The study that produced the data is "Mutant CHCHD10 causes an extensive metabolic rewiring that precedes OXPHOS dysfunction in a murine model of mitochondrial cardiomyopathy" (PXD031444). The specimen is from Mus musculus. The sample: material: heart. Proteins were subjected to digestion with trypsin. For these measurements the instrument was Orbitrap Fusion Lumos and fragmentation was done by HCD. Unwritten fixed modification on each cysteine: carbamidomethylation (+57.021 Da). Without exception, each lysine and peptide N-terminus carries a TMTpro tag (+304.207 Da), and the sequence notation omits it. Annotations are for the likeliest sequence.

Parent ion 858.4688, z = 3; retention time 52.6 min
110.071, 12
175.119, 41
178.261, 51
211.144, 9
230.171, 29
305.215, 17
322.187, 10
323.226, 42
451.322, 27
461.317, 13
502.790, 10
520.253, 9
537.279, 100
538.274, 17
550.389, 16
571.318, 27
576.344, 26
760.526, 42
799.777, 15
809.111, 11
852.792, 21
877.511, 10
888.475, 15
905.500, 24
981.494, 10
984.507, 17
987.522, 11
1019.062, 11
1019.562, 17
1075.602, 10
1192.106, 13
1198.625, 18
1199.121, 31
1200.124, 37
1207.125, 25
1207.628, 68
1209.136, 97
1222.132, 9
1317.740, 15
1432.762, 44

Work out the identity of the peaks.
175.12 [y1], 305.22 [intact tag], 322.19 [y2], 461.32 [b1], 502.79 [b6++], 520.25 [y4-NH3], 537.28 [y4], 571.32 [y7++], 576.34 [b2], 852.79 [precursor-NH3+++], 877.51 [a5], 888.48 [b5-NH3], 905.50 [b5], 1019.06 [b13++], 1019.56 [b13++ M+1], 1075.60 [b7], 1317.74 [b9], 1432.76 [b10]

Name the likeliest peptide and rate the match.
RDTVEVALEDKGDNTFR
Estimated confidence: 0.99

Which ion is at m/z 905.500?
Ion: b5. m/z: 905.500. Corresponds to the first 5 residues (RDTVE), charge 1+.